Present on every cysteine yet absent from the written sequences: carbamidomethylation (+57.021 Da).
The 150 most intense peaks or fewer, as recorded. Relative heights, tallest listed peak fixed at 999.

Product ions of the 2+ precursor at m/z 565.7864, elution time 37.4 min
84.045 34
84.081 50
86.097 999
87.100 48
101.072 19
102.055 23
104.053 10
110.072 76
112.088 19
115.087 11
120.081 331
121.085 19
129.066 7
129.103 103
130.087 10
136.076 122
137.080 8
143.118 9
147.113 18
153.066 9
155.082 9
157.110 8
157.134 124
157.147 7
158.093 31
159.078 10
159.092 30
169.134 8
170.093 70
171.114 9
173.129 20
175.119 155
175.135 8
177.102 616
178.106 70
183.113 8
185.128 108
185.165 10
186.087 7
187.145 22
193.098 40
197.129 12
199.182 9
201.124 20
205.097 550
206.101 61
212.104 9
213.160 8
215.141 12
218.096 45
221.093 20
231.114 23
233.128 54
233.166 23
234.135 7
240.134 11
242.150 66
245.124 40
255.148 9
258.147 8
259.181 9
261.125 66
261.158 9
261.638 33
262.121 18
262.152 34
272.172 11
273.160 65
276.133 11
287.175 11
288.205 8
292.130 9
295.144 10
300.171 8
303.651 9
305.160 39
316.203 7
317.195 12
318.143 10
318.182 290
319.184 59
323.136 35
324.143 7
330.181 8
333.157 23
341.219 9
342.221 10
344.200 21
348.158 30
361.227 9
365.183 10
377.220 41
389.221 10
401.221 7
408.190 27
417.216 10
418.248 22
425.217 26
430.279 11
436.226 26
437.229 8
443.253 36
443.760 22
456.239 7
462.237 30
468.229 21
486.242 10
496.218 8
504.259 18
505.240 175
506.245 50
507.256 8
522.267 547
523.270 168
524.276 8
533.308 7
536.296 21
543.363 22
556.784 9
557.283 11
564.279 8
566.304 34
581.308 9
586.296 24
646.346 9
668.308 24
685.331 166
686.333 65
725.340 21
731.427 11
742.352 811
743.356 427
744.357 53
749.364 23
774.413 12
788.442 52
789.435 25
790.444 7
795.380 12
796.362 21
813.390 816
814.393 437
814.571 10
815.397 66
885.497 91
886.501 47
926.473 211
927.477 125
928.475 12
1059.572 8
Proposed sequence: GFLAGYPYSR
Posterior probability: 99%
Molecular formula: C54H75N13O14
Precursor error: +2.3 ppm
Share of listed intensity explained: 82%
Bonds covered: 8 of 9
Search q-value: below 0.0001
Measured neutral mass: 1129.558 Da
Residues the ladder does not order: G1-F2
Fragment assignments: [(86.097, "imm L/I"), (87.100, "imm L/I iso1"), (101.072, "internal AG-CO"), (112.088, "imm R-NH3"), (120.081, "imm F"), (121.085, "imm F iso1"), (129.066, "internal AG"), (136.076, "imm Y"), (137.080, "imm Y iso1"), (157.110, "y1-H2O"), (157.134, "internal LA-CO"), (158.093, "y1-NH3"), (175.119, "y1"), (177.102, "a2"), (178.106, "a2 iso1"), (185.128, "internal LA"), (193.098, "internal GY-CO"), (205.097, "b2"), (206.101, "b2 iso1"), (221.093, "internal GY"), (233.128, "internal YP-CO"), (233.166, "internal FL-CO"), (234.135, "internal YP-CO iso1"), (242.150, "internal LAG"), (245.124, "y2-NH3"), (261.125, "internal YP"), (261.158, "internal FL"), (262.152, "y2"), (292.130, "internal AGY"), (300.171, "b3-H2O"), (318.143, "internal GYP"), (318.182, "b3"), (319.184, "b3 iso1"), (348.158, "internal PYS"), (389.221, "b4"), (408.190, "y3-NH3"), (425.217, "y3"), (504.259, "y4-H2O"), (505.240, "y4-NH3"), (506.245, "y4-NH3 iso1"), (522.267, "y4"), (523.270, "y4 iso1"), (524.276, "y4 iso2"), (556.784, "prec-H2O²⁺"), (557.283, "prec-H2O²⁺ iso1"), (668.308, "y5-NH3"), (685.331, "y5"), (686.333, "y5 iso1"), (742.352, "y6"), (743.356, "y6 iso1"), (744.357, "y6 iso2"), (795.380, "y7-H2O"), (796.362, "y7-NH3"), (813.390, "y7"), (814.393, "y7 iso1"), (815.397, "y7 iso2"), (926.473, "y8"), (927.477, "y8 iso1"), (928.475, "y8 iso2")]

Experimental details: The biological material was derived from Burkholderia sp. H5.7(2011). Sample conditions: strain: SRS-46; genome: SAMN08567954; material: cells; treatment: untreated (no uranium); dose: 0 µM uranium; time: 1 day; medium: 4 M medium with 0.04% yeast extract. The protease used was trypsin. Instrument used: Q Exactive.